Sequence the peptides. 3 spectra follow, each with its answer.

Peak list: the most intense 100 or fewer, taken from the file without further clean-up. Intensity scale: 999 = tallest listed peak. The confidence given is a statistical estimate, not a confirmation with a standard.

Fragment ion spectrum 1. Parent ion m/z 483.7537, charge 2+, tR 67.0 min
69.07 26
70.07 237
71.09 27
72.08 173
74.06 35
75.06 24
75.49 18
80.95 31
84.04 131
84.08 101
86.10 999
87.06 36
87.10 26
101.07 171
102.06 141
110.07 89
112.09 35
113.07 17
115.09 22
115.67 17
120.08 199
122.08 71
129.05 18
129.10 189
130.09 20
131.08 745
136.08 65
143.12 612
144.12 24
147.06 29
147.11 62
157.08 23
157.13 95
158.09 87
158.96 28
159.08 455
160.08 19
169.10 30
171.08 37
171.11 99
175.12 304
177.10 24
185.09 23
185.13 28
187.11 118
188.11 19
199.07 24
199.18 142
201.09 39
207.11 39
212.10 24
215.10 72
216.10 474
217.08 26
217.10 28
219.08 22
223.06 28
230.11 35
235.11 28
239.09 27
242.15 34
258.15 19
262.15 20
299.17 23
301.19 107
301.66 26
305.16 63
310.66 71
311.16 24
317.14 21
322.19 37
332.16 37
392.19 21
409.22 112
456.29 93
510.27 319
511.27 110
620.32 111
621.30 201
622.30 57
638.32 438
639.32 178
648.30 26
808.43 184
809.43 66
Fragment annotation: 175.12 y1 +R, 322.19 y2 +F, 409.22 y3 +S, 510.27 y4 +T, 638.32 y5 +Q, 808.43 y7 +GI, 159.08 b2 +SA, 216.10 b3 +G, 158.09 y1-NH3, 305.16 y2-NH3, 392.19 y3-NH3, 621.30 y5-NH3, 310.66 y5-H2O++, 131.08 a2, 143.12 int GI-CO, 171.11 int GI, 207.11 int SF-CO, 212.10 int QT-H2O, 230.11 int QT, 235.11 int SF, 242.15 int IQ, 299.17 int GIQ, 74.06 Imm-T, 84.04 Imm-Q-NH3, 86.10 Imm-L/I, 101.07 Imm-Q, 112.09 Imm-R-NH3, 120.08 Imm-F, 87.10 Imm-L/I iso1, 144.12 int GI-CO iso1, 160.08 b2 iso1, 217.10 b3 iso1, 311.16 y5-H2O++ iso1, 511.27 y4 iso1, 639.32 y5 iso1, 809.43 y7 iso1
Proposed peptide: SAGIQTSFR, confident, 99%
Calculated monoisotopic mass: 965.4930 Da | Mass error: -0.2 ppm | Matched intensity: 70% | Peptide ends: one end was not made by the enzyme | Residues whose order the peaks leave open: S1-A2

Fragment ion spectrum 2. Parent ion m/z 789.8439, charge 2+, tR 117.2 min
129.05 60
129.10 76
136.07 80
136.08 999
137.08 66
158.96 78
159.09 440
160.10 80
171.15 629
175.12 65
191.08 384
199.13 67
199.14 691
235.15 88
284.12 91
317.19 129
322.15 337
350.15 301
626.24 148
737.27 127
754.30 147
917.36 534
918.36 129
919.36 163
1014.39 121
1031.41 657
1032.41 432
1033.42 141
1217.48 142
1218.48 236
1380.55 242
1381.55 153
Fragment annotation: 175.12 y1 +R, 626.24 y5, 754.30 y6 +Q, 917.36 y7 +Y, 1031.41 y8 +N, 1217.48 y9 +W, 1380.55 y10 +Y, 199.14 b2 +VV, 737.27 y6-NH3, 171.15 a2, 322.15 int YW-CO, 350.15 int YW, 136.08 Imm-Y, 159.09 Imm-W, 137.08 Imm-Y iso1, 160.10 Imm-W iso1, 918.36 y7 iso1, 1032.41 y8 iso1, 1033.42 y8 iso2, 1381.55 y10 iso1
Proposed peptide: VVYWNYQNSTC(mmts)R, confident, 99%
Calculated monoisotopic mass: 1577.6755 Da | Mass error: -1.4 ppm | Matched intensity: 80% | Peptide ends: one end was not made by the enzyme | Residues whose order the peaks leave open: N8-C11

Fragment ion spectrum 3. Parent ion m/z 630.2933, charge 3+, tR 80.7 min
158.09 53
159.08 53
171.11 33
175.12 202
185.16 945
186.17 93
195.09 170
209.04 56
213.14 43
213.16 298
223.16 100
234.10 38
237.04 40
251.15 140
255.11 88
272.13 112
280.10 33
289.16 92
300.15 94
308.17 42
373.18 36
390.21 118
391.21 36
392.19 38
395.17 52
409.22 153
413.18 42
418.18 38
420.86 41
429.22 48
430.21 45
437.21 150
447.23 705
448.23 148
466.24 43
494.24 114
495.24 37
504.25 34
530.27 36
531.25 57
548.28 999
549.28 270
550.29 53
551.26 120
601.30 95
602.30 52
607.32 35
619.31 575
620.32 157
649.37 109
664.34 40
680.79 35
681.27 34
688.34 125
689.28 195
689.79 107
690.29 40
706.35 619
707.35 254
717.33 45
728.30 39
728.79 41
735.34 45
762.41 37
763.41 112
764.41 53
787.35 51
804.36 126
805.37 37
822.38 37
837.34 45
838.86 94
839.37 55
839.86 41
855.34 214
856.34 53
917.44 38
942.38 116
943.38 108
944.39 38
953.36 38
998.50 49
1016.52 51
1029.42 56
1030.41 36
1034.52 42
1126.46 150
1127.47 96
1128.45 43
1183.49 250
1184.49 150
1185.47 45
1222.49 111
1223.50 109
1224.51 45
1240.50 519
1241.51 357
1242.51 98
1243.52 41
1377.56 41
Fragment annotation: 175.12 y1 +R, 289.16 y2 +N, 390.21 y3 +T, 447.23 y4 +G, 548.28 y5 +T, 619.31 y6 +A, 706.35 y7 +S, 855.34 y8 +C(mmts), 942.38 y9 +S, 1029.42 y10 +S, 1126.46 y11 +P, 1183.49 y12 +G, 1240.50 y13 +G, 1377.56 y14 +H, 838.86 y17++ +GQ(deam)L, 213.16 b2 +VL, 649.37 b6, 763.41 b8 +GG, 1034.52 b11 +PSS, 158.09 y1-NH3, 272.13 y2-NH3, 373.18 y3-NH3, 429.22 y4-H2O, 430.21 y4-NH3, 530.27 y5-H2O, 531.25 y5-NH3, 601.30 y6-H2O, 688.34 y7-H2O, 837.34 y8-H2O, 1222.49 y13-H2O, 1016.52 b11-H2O, 185.16 a2, 159.08 int SA, 171.11 int LG, 195.09 int HG, 209.04 int SC(mmts)-CO, 223.16 int LH-CO, 237.04 int SC(mmts), 251.15 int LH, 300.15 int LGQ(deam), 308.17 int LHG, 437.21 int GQ(deam)LH, 186.17 a2 iso1, 448.23 y4 iso1, 549.28 y5 iso1, 550.29 y5 iso2, 602.30 y6-H2O iso1, 620.32 y6 iso1, 707.35 y7 iso1, 764.41 b8 iso1, 856.34 y8 iso1, 943.38 y9 iso1, 1030.41 y10 iso1, 1127.47 y11 iso1, 1184.49 y12 iso1, 1223.50 y13-H2O iso1, 1224.51 y13-H2O iso2, 1241.51 y13 iso1, 1242.51 y13 iso2, 1243.52 y13 iso3
Proposed peptide: VLGQ(deam)LHGGPSSC(mmts)SATGTNR, probable, 95%
Calculated monoisotopic mass: 1887.8567 Da | Mass error: +0.7 ppm | Matched intensity: 82% | Residues whose order the peaks leave open: V1-L2, G3-L5

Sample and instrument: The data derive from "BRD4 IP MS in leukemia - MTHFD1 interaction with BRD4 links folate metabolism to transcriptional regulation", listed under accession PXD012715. The sample was sourced from Homo sapiens. The sample: material: nuclear extract of leukemia cells; treatment: anti-BRD4 pull-down; extract: BRD4 immunopurification, on-bead digest. Protease: trypsin. The spectra come from Q Exactive, and fragmentation was by HCD.